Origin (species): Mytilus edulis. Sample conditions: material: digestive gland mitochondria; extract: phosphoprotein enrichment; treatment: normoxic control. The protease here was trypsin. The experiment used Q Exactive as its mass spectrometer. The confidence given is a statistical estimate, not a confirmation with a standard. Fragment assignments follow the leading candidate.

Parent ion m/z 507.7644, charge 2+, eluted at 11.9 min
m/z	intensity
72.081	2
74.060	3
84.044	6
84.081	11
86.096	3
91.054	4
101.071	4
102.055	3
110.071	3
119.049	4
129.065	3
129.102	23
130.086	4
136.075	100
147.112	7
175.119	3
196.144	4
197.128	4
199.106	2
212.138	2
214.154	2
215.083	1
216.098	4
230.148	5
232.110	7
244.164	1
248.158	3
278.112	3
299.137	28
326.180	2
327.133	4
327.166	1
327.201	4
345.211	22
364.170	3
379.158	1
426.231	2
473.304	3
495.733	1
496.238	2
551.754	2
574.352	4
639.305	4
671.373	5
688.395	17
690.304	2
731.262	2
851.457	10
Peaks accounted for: 147.112 is y1 +K, 248.158 is y2 +T, 345.211 is y3 +P, 473.304 is y4 +K, 574.352 is y5 +T, 688.395 is y6 +N, 851.457 is y7 +Y, 426.231 is y7^2, 327.133 is b2 +YY, 129.102 is y1-H2O, 130.086 is y1-NH3, 230.148 is y2-H2O, 327.201 is y3-H2O, 671.373 is y6-NH3, 299.137 is a2, 199.106 is int(PT), 216.098 is int(NT), 278.112 is int(YN), 379.158 is int(YNT), 74.060 is imm. T, 84.081 is imm. K-NH3, 136.075 is imm. Y
Matches:
- YYNTKPTK [almost certain]
Chemical formula: C47H71N11O14; Monoisotopic mass: 1013.5182 Da; Mass error: -3.9 ppm; Bonds covered: 7 of 7; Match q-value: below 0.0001; Observed mass: 1013.514 Da